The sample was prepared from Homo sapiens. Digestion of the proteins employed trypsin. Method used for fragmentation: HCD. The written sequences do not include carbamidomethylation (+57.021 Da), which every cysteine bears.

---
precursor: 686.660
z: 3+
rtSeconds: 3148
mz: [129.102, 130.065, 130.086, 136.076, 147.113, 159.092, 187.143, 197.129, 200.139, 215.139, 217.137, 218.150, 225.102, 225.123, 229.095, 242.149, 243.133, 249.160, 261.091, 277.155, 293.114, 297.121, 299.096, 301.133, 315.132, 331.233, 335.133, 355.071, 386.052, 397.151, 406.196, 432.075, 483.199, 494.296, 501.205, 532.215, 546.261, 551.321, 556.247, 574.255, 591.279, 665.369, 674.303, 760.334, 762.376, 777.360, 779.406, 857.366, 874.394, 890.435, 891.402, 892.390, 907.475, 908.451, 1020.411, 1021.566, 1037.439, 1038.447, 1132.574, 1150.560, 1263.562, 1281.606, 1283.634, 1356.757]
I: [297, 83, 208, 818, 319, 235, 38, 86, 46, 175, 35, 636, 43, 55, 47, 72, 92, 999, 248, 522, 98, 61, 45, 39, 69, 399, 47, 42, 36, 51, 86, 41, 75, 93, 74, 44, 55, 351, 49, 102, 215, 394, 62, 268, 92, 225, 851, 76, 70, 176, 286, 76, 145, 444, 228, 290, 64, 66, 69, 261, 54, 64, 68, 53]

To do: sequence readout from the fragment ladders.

A precursor at m/z 686.660 with charge 3+ means a neutral mass of 2056.958 Da.

We read the y series from the C-terminus, starting from water plus a proton (19.018):
y1 147.113: +128.095 = K
y2 218.150: +71.037 = A
y3 331.233: +113.083 = L/I
y4 494.296: +163.063 = Y
y5 551.321: +57.025 = G
y6 665.369: +114.048 = N
y7 779.406: +114.037 = N
y8 908.451: +129.045 = a mass that would fit E
y10 1150.560: +242.109 = a mass that would fit E + L/I, or N + Q
y11 1281.606: +131.046 = M
Last y -> MH+ (whole peptide): 776.36 = a stretch that the mass alone does not identify

b ladder from the N-terminus, baseline proton = 1.007:
b2 277.155: +276.148 = a mass that would fit L/I + Y
b3 406.196: +129.041 = E
b5 591.279: +185.083 = a mass that would fit A + N, or G + Q
b6 777.360: +186.081 = W
b8 1037.439: +260.079 = a mass that would fit E + M

b 1037.439 plus y 1150.560 differs from the neutral mass plus two protons by 129.03 = E
b 1037.439 plus y 908.451 differs from the neutral mass plus two protons by 113.08 = L/I

From these steps alone: (276.148 Da)E(185.083 Da)WMEL(129.045 Da)NNGYLAK. Mass does not tell L from I, so L stands for either.

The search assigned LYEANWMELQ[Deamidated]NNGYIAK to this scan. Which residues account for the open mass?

276.148: LY, 276.147 by calculation
185.083: AN, 185.080 by calculation
129.045: Q[Deamidated], 129.043 by calculation
Whole peptide: calculated 2056.956 Da, measured 2056.958.

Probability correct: 99%
Annotation: 147.113 = y_1, 218.150 = y_2, 331.233 = y_3, 494.296 = y_4, 551.321 = y_5, 665.369 = y_6, 779.406 = y_7, 908.451 = y_8, 1150.560 = y_10, 1281.606 = y_11, 891.402 = y_15++, 277.155 = b_2, 406.196 = b_3, 591.279 = b_5, 777.360 = b_6, 1037.439 = b_8, 129.102 = y_1-H2O, 130.086 = y_1-NH3, 200.139 = y_2-H2O, 762.376 = y_7-NH3, 1132.574 = y_10-H2O, 574.255 = b_5-NH3, 760.334 = b_6-NH3, 1020.411 = b_8-NH3, 249.160 = a_2, 215.139 = int EL-CO, 225.123 = int EL-H2O, 229.095 = int NN, 243.133 = int EL, 261.091 = int ME, 293.114 = int YE, 297.121 = int EAN-H2O, 315.132 = int EAN, 335.133 = int NGY, 136.076 = immonium Y, 159.092 = immonium W, 1038.447 = b_8 isotope